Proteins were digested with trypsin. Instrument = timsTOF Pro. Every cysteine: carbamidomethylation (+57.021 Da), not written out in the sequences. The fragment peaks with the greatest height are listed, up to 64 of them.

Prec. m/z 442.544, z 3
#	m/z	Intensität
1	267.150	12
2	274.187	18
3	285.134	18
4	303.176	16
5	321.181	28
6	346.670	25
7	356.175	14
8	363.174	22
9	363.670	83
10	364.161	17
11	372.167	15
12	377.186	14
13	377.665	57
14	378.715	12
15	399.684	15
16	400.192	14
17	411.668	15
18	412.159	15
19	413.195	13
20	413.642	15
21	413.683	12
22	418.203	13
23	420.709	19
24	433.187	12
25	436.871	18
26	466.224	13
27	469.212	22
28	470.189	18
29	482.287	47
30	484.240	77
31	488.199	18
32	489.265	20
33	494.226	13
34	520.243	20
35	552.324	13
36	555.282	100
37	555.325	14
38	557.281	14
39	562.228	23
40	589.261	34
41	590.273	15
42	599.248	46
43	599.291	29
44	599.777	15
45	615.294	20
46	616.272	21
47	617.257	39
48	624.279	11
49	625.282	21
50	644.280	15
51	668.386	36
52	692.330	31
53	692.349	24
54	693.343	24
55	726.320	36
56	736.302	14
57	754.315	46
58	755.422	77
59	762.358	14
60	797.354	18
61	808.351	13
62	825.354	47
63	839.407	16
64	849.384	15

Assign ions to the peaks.
y_3	321.18
y_6^2	346.67
internal FHA	356.18
internal HAY	372.17
b_6-NH3^2	377.67
p-NH3^3	436.87
y_4-H2O	466.22
b_4-H2O	469.21
b_4-NH3	470.19
y_4	484.24
b_8-H2O^2	494.23
y_5	555.28
y_10-H2O^2	590.27
y_10^2	599.29
b_5-H2O	616.27
b_5-NH3	617.26
y_6	692.33
b_6-NH3	754.32
b_7-NH3	825.35
y_7	839.41

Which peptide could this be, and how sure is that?
QDDKFHAYSSK 0.99